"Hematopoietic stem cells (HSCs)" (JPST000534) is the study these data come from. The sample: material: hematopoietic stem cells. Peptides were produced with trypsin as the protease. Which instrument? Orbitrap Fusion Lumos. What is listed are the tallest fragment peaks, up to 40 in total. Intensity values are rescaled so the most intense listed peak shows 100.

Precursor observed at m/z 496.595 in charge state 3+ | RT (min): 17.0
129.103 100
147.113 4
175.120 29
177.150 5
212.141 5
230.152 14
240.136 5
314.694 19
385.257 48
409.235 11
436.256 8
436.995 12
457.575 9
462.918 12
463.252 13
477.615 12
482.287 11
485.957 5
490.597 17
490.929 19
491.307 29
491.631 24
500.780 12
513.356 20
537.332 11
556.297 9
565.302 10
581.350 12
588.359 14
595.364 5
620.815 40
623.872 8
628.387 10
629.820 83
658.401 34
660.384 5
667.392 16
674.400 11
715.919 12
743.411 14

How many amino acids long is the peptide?
Residue count: 12.

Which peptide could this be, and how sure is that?
TKEEEKDDKPIR
ID confidence: very strong

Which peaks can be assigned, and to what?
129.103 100 ?
147.113 4 ?
175.120 29 y1
177.150 5 ?
212.141 5 b2-H2O
230.152 14 b2
240.136 5 ?
314.694 19 y5²⁺
385.257 48 y3
409.235 11 ?
436.256 8 y7²⁺
436.995 12 ?
457.575 9 ?
462.918 12 y11³⁺
463.252 13 y11³⁺ M+1
477.615 12 ?
482.287 11 ?
485.957 5 ?
490.597 17 parent-H2O³⁺
490.929 19 parent-NH3³⁺
491.307 29 ?
491.631 24 ?
500.780 12 y8²⁺
513.356 20 y4
537.332 11 ?
556.297 9 y9-H2O²⁺
565.302 10 y9²⁺
581.350 12 ?
588.359 14 ?
595.364 5 ?
620.815 40 y10-H2O²⁺
623.872 8 ?
628.387 10 y5
629.820 83 y10²⁺
658.401 34 ?
660.384 5 ?
667.392 16 ?
674.400 11 ?
715.919 12 ?
743.411 14 y6